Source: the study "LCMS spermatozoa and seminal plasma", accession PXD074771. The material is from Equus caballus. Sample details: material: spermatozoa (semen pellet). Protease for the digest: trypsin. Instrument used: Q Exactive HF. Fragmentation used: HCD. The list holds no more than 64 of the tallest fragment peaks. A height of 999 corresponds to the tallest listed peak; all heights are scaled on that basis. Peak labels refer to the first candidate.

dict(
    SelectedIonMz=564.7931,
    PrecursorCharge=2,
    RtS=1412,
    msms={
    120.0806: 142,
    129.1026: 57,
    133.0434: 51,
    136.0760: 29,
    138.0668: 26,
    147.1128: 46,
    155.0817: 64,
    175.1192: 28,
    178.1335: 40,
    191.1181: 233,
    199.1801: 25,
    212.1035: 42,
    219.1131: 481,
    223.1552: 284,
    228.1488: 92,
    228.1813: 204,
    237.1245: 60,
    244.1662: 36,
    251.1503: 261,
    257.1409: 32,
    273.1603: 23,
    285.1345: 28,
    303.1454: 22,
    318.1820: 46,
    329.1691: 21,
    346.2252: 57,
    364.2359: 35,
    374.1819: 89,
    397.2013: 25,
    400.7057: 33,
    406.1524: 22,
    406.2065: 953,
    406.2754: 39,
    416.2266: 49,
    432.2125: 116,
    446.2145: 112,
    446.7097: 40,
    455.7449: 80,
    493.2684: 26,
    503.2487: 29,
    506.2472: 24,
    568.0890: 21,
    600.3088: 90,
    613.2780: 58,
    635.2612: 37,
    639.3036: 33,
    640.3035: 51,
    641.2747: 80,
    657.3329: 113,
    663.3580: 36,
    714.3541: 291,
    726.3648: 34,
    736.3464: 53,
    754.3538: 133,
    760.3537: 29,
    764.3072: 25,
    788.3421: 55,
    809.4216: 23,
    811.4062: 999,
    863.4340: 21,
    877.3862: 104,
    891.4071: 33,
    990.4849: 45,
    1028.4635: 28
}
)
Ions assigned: 120.08 (immonium F) | 155.08 (int(PG)) | 175.12 (y1) | 191.12 (a2) | 212.10 (int(PGG)) | 219.11 (b2) | 318.18 (b3) | 329.17 (y7++) | 397.20 (y9-H2O++) | 406.21 (y9++) | 416.23 (y4) | 455.74 (y10++) | 600.31 (y6) | 640.30 (y7-NH3) | 657.33 (y7) | 714.35 (y8) | 811.41 (y9)
Candidate: AFVPGGPSPGSR, very strong
Theoretical neutral mass: 1127.5724 Da
Bonds covered: 7 of 11
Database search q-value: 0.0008
Taxon: Equus caballus
Precursor neutral mass: 1127.572 Da
Residues the ladder does not order: A1-F2, P7-S8, P9-S11